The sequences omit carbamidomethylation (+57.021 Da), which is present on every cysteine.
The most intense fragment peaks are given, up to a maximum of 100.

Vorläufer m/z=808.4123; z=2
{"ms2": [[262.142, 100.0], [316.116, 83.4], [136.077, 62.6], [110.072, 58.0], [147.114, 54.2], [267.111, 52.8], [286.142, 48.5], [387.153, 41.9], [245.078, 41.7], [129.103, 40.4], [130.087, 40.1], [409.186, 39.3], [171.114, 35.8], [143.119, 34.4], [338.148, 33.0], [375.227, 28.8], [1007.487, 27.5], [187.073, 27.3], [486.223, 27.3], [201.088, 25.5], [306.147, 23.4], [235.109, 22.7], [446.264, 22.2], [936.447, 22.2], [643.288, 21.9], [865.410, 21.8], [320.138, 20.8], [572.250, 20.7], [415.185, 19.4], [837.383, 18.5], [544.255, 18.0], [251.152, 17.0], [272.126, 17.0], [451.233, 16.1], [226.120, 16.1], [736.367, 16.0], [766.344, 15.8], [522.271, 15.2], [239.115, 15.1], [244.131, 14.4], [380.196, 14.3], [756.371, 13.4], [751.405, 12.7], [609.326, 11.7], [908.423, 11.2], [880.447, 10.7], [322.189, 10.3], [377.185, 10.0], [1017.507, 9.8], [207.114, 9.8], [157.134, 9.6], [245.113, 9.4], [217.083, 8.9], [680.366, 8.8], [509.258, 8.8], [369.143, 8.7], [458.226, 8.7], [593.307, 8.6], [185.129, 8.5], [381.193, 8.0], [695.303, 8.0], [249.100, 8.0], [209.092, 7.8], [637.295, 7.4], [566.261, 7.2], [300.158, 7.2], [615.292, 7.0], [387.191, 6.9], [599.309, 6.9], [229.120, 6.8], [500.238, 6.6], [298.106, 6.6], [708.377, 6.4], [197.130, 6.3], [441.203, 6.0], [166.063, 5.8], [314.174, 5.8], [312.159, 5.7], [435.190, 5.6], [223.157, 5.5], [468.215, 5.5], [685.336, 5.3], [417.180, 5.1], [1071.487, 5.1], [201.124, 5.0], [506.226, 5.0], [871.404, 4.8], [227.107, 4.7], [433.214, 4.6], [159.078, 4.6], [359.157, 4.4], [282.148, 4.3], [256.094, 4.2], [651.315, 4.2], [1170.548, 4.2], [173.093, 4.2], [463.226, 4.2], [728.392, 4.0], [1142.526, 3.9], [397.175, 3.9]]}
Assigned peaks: 147.114 [y1], 262.142 [y2], 375.227 [y3], 446.264 [y4], 609.326 [y5], 680.366 [y6], 751.405 [y7], 880.447 [y8], 1017.507 [y9], 509.258 [y9++], 171.114 [b2], 286.142 [b3], 415.185 [b4], 486.223 [b5], 599.309 [b6], 736.367 [b7], 865.410 [b8], 936.447 [b9], 1007.487 [b10], 1170.548 [b11], 129.103 [y1-H2O], 130.087 [y1-NH3], 244.131 [y2-H2O], 245.113 [y2-NH3], 397.175 [b4-H2O], 468.215 [b5-H2O], 143.119 [a2], 387.191 [a4], 458.226 [a5], 708.377 [a7], 157.134 [int. AI-CO], 159.078 [int. AD-CO], 173.093 [int. EA-CO], 185.129 [int. AI], 187.073 [int. AD], 201.088 [int. EA], 201.124 [int. LD-CO], 207.114 [int. AY-CO], 217.083 [int. DE-CO], 223.157 [int. IH-CO], 229.120 [int. LD], 235.109 [int. AY], 239.115 [int. HE-CO], 245.078 [int. DE], 249.100 [int. HE-H2O], 251.152 [int. IH], 267.111 [int. HE], 272.126 [int. EAA], 298.106 [int. ADE-H2O], 300.158 [int. ALD], 306.147 [int. AAY], 314.174 [int. EAI], 316.116 [int. ADE], 320.138 [int. HEA-H2O], 322.189 [int. AIH], 338.148 [int. HEA], 377.185 [int. AAYA], 380.196 [int. IHE], 387.153 [int. ADEA], 409.186 [int. HEAA], 435.190 [int. EAAY], 451.233 [int. EAIH], 110.072 [Imm-H], 136.077 [Imm-Y]
Matches:
* VADEAIHEAAYALDK	very strong, 99%
Molecular formula: C71H110N18O25
Theoretical neutral mass: 1614.7890 Da
Protein: Dynein light chain (CSKR_102064, A0A8T1MYU2)
Location: 17-31
Species: Clonorchis sinensis
Neutral mass: 1614.810 Da

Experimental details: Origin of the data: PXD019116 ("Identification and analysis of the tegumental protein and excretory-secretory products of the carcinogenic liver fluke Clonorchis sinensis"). Organisms in this study: Rattus norvegicus and Clonorchis sinensis. Sample conditions: time: adult stage. Peptides were generated by digestion with trypsin. Data acquired on LTQ Orbitrap Elite.